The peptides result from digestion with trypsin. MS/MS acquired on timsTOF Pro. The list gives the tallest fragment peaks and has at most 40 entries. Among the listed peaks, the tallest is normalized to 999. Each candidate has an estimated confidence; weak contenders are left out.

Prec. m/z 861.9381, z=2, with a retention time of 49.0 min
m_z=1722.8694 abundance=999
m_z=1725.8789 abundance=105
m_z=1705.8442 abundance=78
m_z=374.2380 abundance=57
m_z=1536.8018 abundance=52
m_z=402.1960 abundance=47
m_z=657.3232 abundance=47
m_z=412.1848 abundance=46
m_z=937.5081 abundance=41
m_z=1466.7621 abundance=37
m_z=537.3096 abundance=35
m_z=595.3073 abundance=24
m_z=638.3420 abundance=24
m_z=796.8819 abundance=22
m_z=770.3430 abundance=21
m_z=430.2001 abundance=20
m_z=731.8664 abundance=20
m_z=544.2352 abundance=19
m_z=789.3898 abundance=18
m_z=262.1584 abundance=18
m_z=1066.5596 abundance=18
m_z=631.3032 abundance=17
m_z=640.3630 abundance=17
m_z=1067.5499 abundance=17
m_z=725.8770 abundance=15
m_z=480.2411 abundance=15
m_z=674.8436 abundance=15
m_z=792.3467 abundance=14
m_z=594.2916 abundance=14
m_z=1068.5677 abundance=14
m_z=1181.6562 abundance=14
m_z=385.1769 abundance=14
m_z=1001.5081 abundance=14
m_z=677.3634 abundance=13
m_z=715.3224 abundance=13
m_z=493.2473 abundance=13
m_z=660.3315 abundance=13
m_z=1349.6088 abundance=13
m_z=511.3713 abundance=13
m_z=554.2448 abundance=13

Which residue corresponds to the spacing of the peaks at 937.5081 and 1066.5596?
The spacing comes out at 129.0515. That corresponds to glutamate (E), residue mass 129.0426.

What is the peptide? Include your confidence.
ADATANLEGNKTYLNK (prob. 0.99)

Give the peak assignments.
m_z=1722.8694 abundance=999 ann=p
m_z=1725.8789 abundance=105 ann=unassigned
m_z=1705.8442 abundance=78 ann=unassigned
m_z=374.2380 abundance=57 ann=y3
m_z=1536.8018 abundance=52 ann=y14
m_z=402.1960 abundance=47 ann=a5
m_z=657.3232 abundance=47 ann=b7
m_z=412.1848 abundance=46 ann=b5-H2O
m_z=937.5081 abundance=41 ann=y8
m_z=1466.7621 abundance=37 ann=unassigned
m_z=537.3096 abundance=35 ann=y4
m_z=595.3073 abundance=24 ann=unassigned
m_z=638.3420 abundance=24 ann=y5
m_z=796.8819 abundance=22 ann=unassigned
m_z=770.3430 abundance=21 ann=unassigned
m_z=430.2001 abundance=20 ann=b5
m_z=731.8664 abundance=20 ann=b14^2
m_z=544.2352 abundance=19 ann=b6
m_z=789.3898 abundance=18 ann=unassigned
m_z=262.1584 abundance=18 ann=unassigned
m_z=1066.5596 abundance=18 ann=y9
m_z=631.3032 abundance=17 ann=unassigned
m_z=640.3630 abundance=17 ann=unassigned
m_z=1067.5499 abundance=17 ann=unassigned
m_z=725.8770 abundance=15 ann=unassigned
m_z=480.2411 abundance=15 ann=unassigned
m_z=674.8436 abundance=15 ann=unassigned
m_z=792.3467 abundance=14 ann=unassigned
m_z=594.2916 abundance=14 ann=unassigned
m_z=1068.5677 abundance=14 ann=unassigned
m_z=1181.6562 abundance=14 ann=unassigned
m_z=385.1769 abundance=14 ann=unassigned
m_z=1001.5081 abundance=14 ann=unassigned
m_z=677.3634 abundance=13 ann=unassigned
m_z=715.3224 abundance=13 ann=unassigned
m_z=493.2473 abundance=13 ann=unassigned
m_z=660.3315 abundance=13 ann=unassigned
m_z=1349.6088 abundance=13 ann=b13
m_z=511.3713 abundance=13 ann=unassigned
m_z=554.2448 abundance=13 ann=unassigned

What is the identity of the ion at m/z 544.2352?
The peak at m/z 544.2352 is the ion b6, which here means the first 6 residues (ADATAN), charge 1+.

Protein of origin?
Multifunctional fusion protein (secDF, Q5I6C2), residues 115 to 130 (shared; other genes: 1).